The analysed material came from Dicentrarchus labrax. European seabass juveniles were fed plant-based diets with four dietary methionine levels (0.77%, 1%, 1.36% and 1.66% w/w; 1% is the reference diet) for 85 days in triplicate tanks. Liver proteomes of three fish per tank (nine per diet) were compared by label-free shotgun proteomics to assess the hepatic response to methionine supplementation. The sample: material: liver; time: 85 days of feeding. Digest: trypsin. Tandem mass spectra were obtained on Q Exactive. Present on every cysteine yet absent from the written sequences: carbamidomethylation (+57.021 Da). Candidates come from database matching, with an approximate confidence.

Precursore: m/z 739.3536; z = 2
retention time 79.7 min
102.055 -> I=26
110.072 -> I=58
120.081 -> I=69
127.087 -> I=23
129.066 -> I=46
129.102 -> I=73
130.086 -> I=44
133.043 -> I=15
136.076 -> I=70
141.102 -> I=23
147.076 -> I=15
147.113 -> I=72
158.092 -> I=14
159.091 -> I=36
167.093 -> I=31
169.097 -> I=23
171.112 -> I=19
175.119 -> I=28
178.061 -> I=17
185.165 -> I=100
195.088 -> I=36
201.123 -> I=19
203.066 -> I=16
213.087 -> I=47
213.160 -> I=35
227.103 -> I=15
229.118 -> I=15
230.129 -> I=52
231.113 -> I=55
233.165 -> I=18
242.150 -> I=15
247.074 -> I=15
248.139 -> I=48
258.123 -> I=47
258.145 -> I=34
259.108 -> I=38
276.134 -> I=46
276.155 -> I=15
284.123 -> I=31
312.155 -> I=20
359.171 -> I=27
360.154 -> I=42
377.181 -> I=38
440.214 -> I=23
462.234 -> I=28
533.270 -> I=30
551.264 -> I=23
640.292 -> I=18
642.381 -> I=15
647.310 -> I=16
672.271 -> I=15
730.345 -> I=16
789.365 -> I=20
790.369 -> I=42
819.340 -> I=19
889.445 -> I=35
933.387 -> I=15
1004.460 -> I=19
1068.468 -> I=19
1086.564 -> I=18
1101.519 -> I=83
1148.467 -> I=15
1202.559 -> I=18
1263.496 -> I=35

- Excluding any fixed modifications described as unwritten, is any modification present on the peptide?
  Yes. Reportable: deamidation on Q11.

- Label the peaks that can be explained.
  y(1) = 147.113 | y(2) = 276.155 | y(3) = 462.234 | y(4) = 533.270 | y(6) = 790.369 | y(7) = 889.445 | y(8) = 1004.460 | y(9) = 1101.519 | y(9)++ = 551.264 | b(2) = 276.134 | b(3) = 377.181 | y(1)-H2O = 129.102 | y(1)-NH3 = 130.086 | y(2)-H2O = 258.145 | b(2)-H2O = 258.123 | b(2)-NH3 = 259.108 | b(3)-H2O = 359.171 | b(3)-NH3 = 360.154 | a(2) = 248.139 | prec-H2O++ = 730.345 | int(PDV) = 312.155 | int(PDVQ) = 440.214 | int(PDVQEA) = 640.292 | Imm-E = 102.055 | Imm-F = 120.081 | Imm-W = 159.091

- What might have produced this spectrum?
  QFTPDVQEAWQ[Deamidated]K, 99%

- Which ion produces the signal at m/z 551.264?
  m/z 551.264 is due to y(9)++, that is, the last 9 residues (PDVQEAWQK), charge 2+.